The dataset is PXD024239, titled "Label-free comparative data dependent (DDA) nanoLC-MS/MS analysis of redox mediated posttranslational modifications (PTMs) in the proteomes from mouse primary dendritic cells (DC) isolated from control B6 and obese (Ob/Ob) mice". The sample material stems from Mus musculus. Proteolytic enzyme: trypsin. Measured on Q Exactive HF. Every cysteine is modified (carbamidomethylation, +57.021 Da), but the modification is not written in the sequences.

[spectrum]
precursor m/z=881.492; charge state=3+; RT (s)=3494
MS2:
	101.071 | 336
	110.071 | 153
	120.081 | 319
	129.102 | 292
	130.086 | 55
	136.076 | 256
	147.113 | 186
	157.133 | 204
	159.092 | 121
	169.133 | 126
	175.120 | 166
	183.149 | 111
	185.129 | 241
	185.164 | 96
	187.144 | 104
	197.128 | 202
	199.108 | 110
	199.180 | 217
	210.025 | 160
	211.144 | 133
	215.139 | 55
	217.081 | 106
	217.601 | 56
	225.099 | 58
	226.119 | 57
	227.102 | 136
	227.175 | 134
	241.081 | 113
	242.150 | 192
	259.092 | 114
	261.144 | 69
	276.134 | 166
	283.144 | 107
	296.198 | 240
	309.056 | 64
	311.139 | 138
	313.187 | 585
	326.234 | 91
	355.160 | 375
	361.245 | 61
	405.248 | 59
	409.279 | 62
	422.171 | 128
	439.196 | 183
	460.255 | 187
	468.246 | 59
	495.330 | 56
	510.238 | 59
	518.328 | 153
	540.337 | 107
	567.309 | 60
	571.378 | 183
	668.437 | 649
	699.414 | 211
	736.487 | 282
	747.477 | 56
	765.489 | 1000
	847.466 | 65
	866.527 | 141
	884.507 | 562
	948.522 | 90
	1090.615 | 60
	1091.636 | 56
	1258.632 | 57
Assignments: imm(Q) = 101.071, y1-18 = 129.102, y1-17 = 130.086, y1 = 147.113, b6-17^2+ = 296.198, int(QPE) = 355.160, y3 = 361.245, int(PPPL) = 405.248, int(PVVL) = 409.279, int(LQPE) = 468.246, b5 = 495.330, y5 = 571.378, y6 = 668.437, y7-18 = 747.477, y7 = 765.489, y8 = 866.527, b10 = 1090.615
Putative peptide: KAPVVLQPEQIVSEEETPPPLLTK
Assignment confidence: 0.90
Mods: none
Backbone bonds with an ion: 8 of 23
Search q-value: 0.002
Neutral mass: 2641.454 Da
Specificity: one end was not made by the enzyme